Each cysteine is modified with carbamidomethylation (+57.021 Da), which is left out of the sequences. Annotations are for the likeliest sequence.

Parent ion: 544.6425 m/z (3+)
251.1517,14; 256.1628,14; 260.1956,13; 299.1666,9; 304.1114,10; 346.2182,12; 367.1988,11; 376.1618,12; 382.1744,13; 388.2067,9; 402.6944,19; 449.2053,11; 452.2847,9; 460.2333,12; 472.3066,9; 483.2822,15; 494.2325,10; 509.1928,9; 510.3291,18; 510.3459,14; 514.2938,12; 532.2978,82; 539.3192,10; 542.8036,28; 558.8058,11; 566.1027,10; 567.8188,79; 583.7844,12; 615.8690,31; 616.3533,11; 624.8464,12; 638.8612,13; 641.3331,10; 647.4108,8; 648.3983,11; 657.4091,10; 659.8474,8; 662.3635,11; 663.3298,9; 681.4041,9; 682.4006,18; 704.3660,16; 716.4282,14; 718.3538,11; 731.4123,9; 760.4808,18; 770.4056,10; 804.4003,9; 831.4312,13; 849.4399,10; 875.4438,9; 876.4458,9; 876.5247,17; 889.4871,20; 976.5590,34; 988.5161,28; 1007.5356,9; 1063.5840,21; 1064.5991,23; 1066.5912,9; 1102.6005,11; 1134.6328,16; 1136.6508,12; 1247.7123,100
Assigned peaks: 260.1956 [y2 +IK], 510.3459 [y4 +HL], 647.4108 [y5 +H], 760.4808 [y6 +L], 976.5590 [y8 +TD], 1063.5840 [y9 +S], 532.2978 [y9++], 1134.6328 [y10 +A], 567.8188 [y10++], 1247.7123 [y11 +I], 716.4282 [y13++ +AI], 558.8058 [y10-H2O++], 367.1988 [b4-H2O], 388.2067 [internal LHH]
Best match: EAAIIASTDLHHLIK (weak, 50%) or EAAIIASTDLHHLLK (weak, 50%)
Measured neutral mass: 1630.906 Da

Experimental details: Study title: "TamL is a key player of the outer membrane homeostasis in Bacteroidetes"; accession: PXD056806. Organism: Flavobacterium johnsoniae. Experimental condition: medium: CYE medium. enzyme=trypsin. The spectra were recorded on timsTOF Pro.